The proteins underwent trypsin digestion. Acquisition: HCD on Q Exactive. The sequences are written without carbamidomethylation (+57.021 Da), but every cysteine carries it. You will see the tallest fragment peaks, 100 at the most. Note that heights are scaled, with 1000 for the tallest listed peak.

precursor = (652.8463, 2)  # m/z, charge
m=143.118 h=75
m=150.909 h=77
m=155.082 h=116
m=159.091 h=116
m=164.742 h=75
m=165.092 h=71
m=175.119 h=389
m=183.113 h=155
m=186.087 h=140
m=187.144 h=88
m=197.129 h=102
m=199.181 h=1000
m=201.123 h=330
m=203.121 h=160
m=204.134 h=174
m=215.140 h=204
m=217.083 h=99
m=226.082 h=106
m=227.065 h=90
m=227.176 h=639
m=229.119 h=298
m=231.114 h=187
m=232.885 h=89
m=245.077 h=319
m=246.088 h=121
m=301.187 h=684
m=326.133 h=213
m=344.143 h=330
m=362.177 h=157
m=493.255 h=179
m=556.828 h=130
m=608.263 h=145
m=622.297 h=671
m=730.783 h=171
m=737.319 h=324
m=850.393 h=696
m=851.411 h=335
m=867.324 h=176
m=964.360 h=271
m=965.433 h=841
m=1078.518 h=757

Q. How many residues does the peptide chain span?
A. Residue count: 11.

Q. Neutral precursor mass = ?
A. 1303.678 Da, i.e. (m/z − 1.00728) × 2.

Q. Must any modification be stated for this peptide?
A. No modification to report.

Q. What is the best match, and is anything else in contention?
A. ILLDLDENFGR (prob. 0.99)

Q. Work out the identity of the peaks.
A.
  175.119 y1
  493.255 y4
  622.297 y5
  737.319 y6
  965.433 y8
  1078.518 y9
  227.176 b2
  362.177 y3-NH3
  199.181 a2
  201.123 LD-CO internal
  217.083 DE-CO internal
  227.065 DE-H2O internal
  229.119 LD internal
  245.077 DE internal
  344.143 DLD internal